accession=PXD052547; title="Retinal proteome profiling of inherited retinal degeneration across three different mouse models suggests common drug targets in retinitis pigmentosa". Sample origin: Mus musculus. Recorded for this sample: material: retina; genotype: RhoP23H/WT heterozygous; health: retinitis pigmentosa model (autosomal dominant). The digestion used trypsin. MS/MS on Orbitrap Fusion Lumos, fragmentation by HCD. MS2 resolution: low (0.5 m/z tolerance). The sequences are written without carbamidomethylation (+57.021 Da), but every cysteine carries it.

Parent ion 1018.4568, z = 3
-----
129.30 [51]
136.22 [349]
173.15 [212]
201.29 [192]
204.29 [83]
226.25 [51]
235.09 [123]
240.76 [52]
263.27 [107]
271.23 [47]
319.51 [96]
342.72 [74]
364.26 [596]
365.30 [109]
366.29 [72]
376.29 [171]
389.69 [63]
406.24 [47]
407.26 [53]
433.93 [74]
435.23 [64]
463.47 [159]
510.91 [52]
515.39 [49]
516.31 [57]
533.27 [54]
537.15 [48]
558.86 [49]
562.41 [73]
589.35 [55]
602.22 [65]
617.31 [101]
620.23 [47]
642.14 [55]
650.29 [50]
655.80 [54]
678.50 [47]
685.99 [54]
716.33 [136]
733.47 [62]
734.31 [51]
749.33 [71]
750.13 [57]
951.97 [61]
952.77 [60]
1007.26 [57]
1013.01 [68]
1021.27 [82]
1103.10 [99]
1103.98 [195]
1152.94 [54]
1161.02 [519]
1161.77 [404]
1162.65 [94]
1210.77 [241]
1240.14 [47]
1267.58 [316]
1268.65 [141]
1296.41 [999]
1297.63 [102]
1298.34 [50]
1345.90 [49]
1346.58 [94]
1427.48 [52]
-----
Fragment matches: y5 (533.27) | y20^2+ (1103.98) | y21^2+ +D (1161.02) | y22^2+ +V (1210.77) | y23^2+ +N (1267.58) | y24^2+ +G (1296.41) | y25^2+ +V (1345.90) | y26^2+ +Y (1427.48) | b2 +SI (201.29) | b3 +Y (364.26) | b4 +V (463.47) | y5-H2O (515.39) | y5-NH3 (516.31) | b6-NH3 (617.31) | a2 (173.15) | imm(Y) (136.22) | b3 isotope (365.30)
What it could be: {"SIYVGNVDYGATAEELEAHFHGCGSVN[+0.9840]R": "65%"}
Neutral mass: 3052.349 Da